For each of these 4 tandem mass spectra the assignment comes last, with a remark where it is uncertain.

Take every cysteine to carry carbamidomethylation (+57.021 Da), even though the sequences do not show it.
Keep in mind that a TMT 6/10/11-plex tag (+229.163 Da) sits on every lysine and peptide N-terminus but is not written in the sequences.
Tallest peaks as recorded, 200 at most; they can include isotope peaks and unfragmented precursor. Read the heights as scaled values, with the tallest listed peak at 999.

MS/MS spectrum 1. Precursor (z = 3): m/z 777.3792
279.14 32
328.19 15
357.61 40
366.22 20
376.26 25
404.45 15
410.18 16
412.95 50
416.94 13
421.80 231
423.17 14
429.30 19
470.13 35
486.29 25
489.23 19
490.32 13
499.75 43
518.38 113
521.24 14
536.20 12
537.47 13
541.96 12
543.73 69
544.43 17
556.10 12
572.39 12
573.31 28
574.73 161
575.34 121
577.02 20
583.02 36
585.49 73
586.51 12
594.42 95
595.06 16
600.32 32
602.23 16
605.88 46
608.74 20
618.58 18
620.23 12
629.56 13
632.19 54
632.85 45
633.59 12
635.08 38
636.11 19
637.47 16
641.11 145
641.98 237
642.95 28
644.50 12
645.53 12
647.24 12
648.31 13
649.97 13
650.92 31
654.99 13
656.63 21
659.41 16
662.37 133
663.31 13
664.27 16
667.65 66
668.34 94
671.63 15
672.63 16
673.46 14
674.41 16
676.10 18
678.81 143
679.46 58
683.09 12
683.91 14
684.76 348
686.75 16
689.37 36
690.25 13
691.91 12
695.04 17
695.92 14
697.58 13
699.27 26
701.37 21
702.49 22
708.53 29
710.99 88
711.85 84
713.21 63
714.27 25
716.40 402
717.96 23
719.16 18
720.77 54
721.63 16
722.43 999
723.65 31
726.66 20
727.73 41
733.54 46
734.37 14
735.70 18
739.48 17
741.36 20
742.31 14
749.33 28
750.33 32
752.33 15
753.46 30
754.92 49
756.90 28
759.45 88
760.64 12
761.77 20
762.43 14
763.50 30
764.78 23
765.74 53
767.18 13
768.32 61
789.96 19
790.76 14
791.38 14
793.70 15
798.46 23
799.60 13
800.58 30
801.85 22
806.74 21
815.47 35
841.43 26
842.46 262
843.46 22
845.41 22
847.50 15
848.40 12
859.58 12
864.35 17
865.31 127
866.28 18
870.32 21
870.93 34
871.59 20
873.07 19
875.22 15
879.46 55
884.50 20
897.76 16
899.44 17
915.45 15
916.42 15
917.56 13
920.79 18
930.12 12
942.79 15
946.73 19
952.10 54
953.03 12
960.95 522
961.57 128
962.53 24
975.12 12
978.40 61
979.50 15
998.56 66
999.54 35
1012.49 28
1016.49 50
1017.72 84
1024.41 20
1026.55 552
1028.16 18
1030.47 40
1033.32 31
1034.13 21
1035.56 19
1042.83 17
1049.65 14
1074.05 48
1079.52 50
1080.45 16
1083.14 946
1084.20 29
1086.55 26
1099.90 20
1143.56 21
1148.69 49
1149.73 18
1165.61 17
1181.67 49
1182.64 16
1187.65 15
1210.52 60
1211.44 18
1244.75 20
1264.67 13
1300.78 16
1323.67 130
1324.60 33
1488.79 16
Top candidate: QAGNNQPFTLDDVQYMIF
Chance of being right: 90%
Modified residues: only the fixed ones; Theoretical neutral mass: 2329.1252 Da; Intensity explained: 30%; Cleavages seen: 11 of 17; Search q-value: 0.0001; Protein: Hydroxymethylglutaryl-CoA synthase, mitochondrial (Hmgcs2, P22791)
Assigned peaks:
279.14: y2
421.80: b6²⁺
486.29: b3
573.31: y4
594.42: b9²⁺
600.32: b4
641.98: b10-H2O²⁺
701.37: y5
842.46: b6
843.46: b6 iso1
960.95: b15²⁺
1012.49: y8-H2O
1017.72: b16-H2O²⁺
1026.55: b16²⁺
1030.47: y8
1083.14: b17²⁺
1086.55: b8
1143.56: y9

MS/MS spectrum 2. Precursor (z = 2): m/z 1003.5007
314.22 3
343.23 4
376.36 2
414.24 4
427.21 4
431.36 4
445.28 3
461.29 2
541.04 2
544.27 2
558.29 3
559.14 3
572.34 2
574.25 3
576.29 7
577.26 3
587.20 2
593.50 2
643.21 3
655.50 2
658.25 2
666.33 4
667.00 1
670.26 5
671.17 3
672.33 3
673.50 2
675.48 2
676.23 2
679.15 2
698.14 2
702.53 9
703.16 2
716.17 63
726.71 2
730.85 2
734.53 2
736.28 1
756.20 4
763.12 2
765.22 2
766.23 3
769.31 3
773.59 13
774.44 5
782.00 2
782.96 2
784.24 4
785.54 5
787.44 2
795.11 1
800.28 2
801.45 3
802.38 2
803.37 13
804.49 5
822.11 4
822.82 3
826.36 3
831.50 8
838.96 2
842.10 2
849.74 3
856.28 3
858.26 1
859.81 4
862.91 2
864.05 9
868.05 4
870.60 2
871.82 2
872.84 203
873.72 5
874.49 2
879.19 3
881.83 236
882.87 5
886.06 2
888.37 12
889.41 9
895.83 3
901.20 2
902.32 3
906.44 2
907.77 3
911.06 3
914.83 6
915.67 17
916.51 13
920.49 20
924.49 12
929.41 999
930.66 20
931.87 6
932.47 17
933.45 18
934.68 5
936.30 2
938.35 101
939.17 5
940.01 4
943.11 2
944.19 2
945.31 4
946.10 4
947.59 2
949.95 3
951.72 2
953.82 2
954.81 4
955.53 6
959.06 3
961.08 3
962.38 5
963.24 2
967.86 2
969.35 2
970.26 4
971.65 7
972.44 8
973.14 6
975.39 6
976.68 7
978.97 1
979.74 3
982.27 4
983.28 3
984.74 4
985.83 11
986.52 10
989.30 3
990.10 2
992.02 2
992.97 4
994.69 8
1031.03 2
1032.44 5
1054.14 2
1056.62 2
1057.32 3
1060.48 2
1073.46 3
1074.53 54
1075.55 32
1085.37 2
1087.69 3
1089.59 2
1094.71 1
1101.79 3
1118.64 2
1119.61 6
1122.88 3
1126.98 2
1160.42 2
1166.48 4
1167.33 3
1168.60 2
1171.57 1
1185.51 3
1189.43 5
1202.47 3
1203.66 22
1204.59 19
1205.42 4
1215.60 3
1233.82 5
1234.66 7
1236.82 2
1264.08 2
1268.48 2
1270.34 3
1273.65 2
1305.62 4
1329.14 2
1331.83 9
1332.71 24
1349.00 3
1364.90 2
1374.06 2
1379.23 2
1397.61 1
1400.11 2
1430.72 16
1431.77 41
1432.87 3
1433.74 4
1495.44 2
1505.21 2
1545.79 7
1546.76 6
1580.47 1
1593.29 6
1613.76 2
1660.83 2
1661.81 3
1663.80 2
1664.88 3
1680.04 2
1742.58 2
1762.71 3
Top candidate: LACQADSVEQVDDTIL
Chance of being right: 90%
Modified residues: only the fixed ones; Theoretical neutral mass: 2004.9877 Da; Intensity explained: 5%; Cleavages seen: 2 of 15; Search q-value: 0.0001
Assigned peaks:
1074.53: b8
1075.55: b8 iso1
1203.66: b9
1204.59: b9 iso1

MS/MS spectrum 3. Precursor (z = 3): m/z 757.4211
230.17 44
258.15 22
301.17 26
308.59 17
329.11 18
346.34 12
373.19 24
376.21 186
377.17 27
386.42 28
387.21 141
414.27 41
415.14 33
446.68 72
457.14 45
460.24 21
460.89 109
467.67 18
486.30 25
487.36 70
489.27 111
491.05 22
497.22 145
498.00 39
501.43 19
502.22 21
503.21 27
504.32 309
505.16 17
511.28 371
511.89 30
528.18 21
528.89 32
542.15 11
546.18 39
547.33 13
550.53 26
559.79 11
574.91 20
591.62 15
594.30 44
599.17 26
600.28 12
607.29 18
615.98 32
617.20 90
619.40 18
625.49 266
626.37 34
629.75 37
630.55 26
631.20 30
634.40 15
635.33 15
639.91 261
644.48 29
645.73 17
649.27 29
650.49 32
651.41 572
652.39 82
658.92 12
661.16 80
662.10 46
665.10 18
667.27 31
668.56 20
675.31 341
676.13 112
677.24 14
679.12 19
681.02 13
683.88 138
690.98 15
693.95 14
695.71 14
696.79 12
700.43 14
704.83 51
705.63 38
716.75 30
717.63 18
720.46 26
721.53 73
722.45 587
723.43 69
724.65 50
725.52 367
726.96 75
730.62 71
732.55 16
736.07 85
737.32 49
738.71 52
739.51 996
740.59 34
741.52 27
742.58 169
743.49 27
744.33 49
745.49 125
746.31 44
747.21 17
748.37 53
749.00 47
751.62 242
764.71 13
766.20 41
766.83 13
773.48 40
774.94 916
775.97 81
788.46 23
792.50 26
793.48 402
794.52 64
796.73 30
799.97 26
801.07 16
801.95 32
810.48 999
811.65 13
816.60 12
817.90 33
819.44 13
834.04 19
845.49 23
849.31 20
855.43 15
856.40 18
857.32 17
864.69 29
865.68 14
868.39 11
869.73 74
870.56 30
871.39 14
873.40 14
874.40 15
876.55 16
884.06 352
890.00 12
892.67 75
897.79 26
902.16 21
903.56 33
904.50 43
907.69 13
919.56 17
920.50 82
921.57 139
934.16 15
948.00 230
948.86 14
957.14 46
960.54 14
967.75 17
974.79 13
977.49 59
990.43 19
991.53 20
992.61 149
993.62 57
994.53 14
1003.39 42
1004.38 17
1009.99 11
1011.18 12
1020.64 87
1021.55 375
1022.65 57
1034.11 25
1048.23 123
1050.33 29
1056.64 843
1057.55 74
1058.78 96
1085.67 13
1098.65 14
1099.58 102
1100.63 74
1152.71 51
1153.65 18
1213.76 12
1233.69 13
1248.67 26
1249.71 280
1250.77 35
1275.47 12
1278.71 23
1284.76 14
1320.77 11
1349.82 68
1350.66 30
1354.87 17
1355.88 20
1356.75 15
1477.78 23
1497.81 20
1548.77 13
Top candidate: GKEFTPCAQAAFQK
Chance of being right: 99%
Modified residues: only the fixed ones; Theoretical neutral mass: 2269.2498 Da; Intensity explained: 60%; Cleavages seen: 12 of 13; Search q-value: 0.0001
Assigned peaks:
376.21: y1
377.17: y1 iso1
387.21: b3²⁺
460.89: b4²⁺
486.30: y2-H2O
487.36: y2-NH3
497.22: y7²⁺
504.32: y2
505.16: y2 iso1
511.28: b5²⁺
625.49: y9²⁺
639.91: b7²⁺
644.48: b2
651.41: y3
652.39: y3 iso1
675.31: b8²⁺
722.45: y4
723.43: y4 iso1
739.51: b9²⁺
745.49: a3
751.62: precursor-H2O³⁺
773.48: b3
774.94: b10²⁺
793.48: y5
794.52: y5 iso1
810.48: b11²⁺
884.06: b12²⁺
904.50: y6-NH3
920.50: b4
921.57: y6
948.00: b13²⁺
992.61: y7
1021.55: b5
1022.65: b5 iso1
1152.71: y8
1153.65: y8 iso1
1249.71: y9
1250.77: y9 iso1
1278.71: b7
1349.82: b8
1477.78: b9
1497.81: y11

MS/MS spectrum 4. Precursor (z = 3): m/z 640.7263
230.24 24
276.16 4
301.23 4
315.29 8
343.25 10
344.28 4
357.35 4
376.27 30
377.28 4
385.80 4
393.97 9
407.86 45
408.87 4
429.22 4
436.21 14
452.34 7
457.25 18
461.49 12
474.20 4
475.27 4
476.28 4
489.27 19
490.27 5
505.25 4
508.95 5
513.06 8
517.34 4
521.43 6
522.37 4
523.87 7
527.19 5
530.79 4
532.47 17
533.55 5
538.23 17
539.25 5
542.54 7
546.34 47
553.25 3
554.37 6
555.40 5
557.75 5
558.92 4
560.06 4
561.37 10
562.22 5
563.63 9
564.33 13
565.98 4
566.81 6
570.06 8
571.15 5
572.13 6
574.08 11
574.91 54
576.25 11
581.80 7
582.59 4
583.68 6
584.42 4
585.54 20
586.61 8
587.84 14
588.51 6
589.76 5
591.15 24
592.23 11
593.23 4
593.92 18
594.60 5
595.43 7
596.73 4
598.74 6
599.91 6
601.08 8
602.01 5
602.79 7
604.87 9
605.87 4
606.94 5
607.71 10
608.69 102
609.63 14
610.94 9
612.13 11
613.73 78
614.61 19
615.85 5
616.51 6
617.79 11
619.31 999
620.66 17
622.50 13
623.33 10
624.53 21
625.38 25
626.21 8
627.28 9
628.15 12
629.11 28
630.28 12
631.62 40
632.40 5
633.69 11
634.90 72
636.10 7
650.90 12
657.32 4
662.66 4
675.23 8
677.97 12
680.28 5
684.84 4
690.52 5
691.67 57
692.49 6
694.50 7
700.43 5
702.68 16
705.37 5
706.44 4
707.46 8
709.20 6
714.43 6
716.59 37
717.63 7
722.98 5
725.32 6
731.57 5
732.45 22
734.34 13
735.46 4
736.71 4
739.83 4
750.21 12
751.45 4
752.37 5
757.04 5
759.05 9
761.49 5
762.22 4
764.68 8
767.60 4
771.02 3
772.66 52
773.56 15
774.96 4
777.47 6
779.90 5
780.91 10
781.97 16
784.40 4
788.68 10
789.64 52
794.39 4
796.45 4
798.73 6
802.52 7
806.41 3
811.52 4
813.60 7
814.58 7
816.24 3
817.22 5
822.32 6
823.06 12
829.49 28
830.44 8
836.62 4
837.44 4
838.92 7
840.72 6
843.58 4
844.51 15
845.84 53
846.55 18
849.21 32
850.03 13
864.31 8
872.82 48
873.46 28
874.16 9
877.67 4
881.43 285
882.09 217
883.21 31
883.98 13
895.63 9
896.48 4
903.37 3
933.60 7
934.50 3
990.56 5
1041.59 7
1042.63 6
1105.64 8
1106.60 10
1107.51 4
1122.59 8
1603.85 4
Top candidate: RASFITAN[+0.9840]GVALLK
Chance of being right: 30%
Assigned peaks:
376.27: y1
377.28: y1 iso1
546.34: b8²⁺
574.91: b9²⁺
624.53: b10²⁺
634.90: precursor-H2O³⁺
691.67: b4
692.49: b4 iso1
716.59: b12²⁺
732.45: y12²⁺
772.66: y5
773.56: y5 iso1
829.49: y6
830.44: y6 iso1

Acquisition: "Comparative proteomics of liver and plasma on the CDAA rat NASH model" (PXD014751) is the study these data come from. The specimen is from Rattus norvegicus. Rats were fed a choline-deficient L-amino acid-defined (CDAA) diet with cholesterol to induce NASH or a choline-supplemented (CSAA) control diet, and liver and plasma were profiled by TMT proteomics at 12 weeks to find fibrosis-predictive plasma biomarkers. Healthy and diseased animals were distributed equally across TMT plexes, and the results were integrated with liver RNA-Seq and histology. Conditions of this sample: strain: Han Wistar (RjHan:WI); time: 12 weeks on diet; diet: CDAA and CSAA animals mixed in one TMT plex. Proteins were cut into peptides with trypsin. Precursors were fragmented using CID; instrument: Orbitrap Fusion Lumos. Fragment m/z values are accurate only to about 0.5.